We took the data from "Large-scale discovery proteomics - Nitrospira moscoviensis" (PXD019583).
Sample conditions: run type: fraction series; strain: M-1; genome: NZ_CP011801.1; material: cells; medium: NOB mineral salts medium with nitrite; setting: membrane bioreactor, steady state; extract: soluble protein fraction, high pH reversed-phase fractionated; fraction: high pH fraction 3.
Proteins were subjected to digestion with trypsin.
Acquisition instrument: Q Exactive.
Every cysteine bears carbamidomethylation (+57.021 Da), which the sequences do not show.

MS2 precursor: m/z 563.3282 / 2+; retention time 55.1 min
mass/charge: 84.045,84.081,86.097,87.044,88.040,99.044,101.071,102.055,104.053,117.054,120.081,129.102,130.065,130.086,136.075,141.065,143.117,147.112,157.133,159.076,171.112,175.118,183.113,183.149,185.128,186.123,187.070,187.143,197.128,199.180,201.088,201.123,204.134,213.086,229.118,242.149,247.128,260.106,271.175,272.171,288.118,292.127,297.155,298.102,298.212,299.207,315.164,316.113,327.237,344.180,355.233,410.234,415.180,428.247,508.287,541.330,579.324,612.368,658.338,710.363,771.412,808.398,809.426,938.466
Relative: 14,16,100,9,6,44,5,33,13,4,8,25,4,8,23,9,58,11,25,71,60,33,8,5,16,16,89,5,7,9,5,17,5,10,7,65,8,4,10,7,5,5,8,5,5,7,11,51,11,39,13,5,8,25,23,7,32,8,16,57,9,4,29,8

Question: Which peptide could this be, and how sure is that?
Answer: AVALIGKEPDL, 99%

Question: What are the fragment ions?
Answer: 84.045 immonium E-H2O; 84.081 immonium K-NH3; 86.097 immonium L/I; 88.040 immonium D; 102.055 immonium E; 143.117 a2; 171.112 b2; 229.118 y2-H2O; 242.149 b3; 247.128 y2; 297.155 internal GKE-H2O; 298.212 internal ALI; 299.207 internal IGK; 315.164 internal GKE; 327.237 a4; 344.180 y3; 355.233 b4; 428.247 internal IGKE; 658.338 y6
Likely interfering peptide: DAEVMAGYLR (2+), giving 175.118 y1; 187.070 b2; 316.113 b3; 415.180 b4; 508.287 y4; 579.324 y5; 710.363 y6; 809.426 y7; 938.466 y8